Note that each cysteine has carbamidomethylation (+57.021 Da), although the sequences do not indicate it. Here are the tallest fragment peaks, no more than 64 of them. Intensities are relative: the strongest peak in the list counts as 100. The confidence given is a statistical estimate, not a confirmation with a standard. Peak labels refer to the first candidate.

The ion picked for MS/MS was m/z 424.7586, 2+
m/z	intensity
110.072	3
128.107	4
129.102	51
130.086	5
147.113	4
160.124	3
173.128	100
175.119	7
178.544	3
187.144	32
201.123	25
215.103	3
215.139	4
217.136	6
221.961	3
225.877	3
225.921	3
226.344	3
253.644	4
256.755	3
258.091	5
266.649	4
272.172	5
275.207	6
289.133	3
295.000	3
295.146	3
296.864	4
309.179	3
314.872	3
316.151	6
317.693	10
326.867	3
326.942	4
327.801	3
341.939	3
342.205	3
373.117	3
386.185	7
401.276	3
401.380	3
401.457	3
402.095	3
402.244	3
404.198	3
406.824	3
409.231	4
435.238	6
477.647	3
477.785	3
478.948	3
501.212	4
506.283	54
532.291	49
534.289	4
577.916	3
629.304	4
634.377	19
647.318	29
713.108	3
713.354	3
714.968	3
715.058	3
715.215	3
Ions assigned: y4 (506.283); a2 (187.144); y5 (634.377); y5 2+ (317.693); y1 (175.119); y2 (272.172); y4 2+ (253.644); b2 (215.139); y3 (409.231); Imm-H (110.072); y5-NH3 2+ (309.179)
Peptide call: TIKPHPR
P(correct): 95%
Other possibilities: n/a
Elemental formula: C38H65N13O9; Calculated mass: 847.5028 Da; Matched intensity: 26%; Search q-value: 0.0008; Species: Phaffia rhodozyma; Stretches of unproven order: T1-I2
Probable second peptide in the scan: TVDPCKK, 2+, precursor 424.22. Ions: y1 (147.113); b2 (201.123); y2 (275.207); b3 (316.151); y3 (435.238); y4 (532.291); y5 (647.318)

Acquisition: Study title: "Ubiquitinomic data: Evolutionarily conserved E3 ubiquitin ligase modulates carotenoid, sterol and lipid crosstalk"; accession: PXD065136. Organism of origin: Phaffia rhodozyma. Sample conditions: strain: CBS 6938; material: cells; time: 12 h culture; extract: K-ε-GG ubiquitin remnant peptide enrichment. For digestion, trypsin was used. Setup: Q Exactive HF-X, HCD.